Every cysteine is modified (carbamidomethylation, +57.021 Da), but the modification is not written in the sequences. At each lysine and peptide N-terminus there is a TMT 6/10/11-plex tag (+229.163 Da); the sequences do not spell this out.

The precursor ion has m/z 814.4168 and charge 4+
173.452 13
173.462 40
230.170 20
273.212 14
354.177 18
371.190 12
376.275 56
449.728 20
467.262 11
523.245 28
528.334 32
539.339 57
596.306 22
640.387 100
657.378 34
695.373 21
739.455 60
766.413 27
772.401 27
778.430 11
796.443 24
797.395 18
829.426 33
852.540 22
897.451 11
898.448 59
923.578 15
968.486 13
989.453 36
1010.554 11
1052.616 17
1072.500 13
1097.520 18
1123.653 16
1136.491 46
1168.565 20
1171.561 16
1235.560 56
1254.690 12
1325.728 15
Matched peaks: 376.28: y1+ +K; 539.34: y2+ +Y; 640.39: y3+ +T; 739.46: y4+ +V; 852.54: y5+ +L; 923.58: y6+ +A; 1052.62: y7+ +E; 1123.65: y8+ +A; 1254.69: y9+ +M; 1325.73: y10+ +A; 1010.55: y18++; 528.33: b3+ +NAI; 657.38: b4+ +E; 772.40: b5+ +D; 829.43: b6+ +G; 989.45: b7+ +C; 1136.49: b8+ +M(ox); 1235.56: b9+ +V; 1072.50: b8-CH4SO+; 1171.56: b9-CH4SO+; 354.18: int PGAGA; 371.19: int GAIE; 467.26: int PGAGAI; 230.17: intact tag
First choice: NAIEDGCM(ox)VPGAGAIEVAMAEALVTYK (secure, 99%)
Modified residues: oxidation on M8 | Mass error: -1.8 ppm | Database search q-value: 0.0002 | Protein: T-complex protein 1 subunit zeta-2 (CCT6B, Q92526) | Taxon: Homo sapiens | Observed mass: 3253.638 Da

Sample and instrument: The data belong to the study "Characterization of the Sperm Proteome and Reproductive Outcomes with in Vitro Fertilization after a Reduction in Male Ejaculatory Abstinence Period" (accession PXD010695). The origin of the sample is Homo sapiens. The sample: material: sperm from semen; clinical group: normal. Enzyme: trypsin. Acquisition details: instrument Orbitrap Fusion, fragmentation HCD.